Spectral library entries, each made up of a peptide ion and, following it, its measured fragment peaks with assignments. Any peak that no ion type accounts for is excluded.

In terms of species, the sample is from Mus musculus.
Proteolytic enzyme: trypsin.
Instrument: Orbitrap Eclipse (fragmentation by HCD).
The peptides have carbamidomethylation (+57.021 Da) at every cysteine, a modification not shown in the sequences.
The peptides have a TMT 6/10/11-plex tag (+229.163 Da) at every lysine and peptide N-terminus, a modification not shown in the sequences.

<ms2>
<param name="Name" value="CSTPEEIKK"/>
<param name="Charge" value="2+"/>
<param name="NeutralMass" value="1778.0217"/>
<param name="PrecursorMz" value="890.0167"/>
<MZ>227.103 230.170 356.145 362.206 376.276 390.201 449.238 459.222 477.233 550.286 560.270 578.280 733.533 776.381 804.376 846.617 905.423 933.418 975.659 1046.501 1201.754</MZ>
<y>4.7 100.0 9.4 30.0 17.8 30.0 16.7 3.3 22.7 16.4 5.6 17.6 12.4 4.6 8.8 6.2 6.8 13.8 5.0 3.0 12.0</y>
<annotation>"int PE" "tag ion" "int PEE" "a1" "y1" "b1" "a2" "b2-H2O" "b2" "a3" "b3-H2O" "b3" "y2" "a5" "b5" "y3" "a6" "b6" "y4" "b7" "y6"</annotation>
</ms2>
Match probability: 99%

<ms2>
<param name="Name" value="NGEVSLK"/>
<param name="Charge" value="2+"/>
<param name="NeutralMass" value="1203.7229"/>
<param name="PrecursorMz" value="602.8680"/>
<MZ>230.170 316.218 344.213 373.240 376.276 401.234 489.360 502.282 513.250 530.277 576.391 594.355 629.345 675.460 688.382 698.367 716.377 801.466 829.461 861.523</MZ>
<y>100.0 9.7 19.5 3.6 37.1 11.1 13.3 22.2 4.2 52.9 23.3 3.9 21.1 10.8 5.0 7.0 21.4 4.7 6.4 9.2</y>
<annotation>"tag ion" "a1" "b1" "a2" "y1" "b2" "y2" "a3" "b3-NH3" "b3" "y3" "precursor-NH3++" "b4" "y4" "a5" "b5-H2O" "b5" "a6" "b6" "y6"</annotation>
</ms2>
Match probability: 99%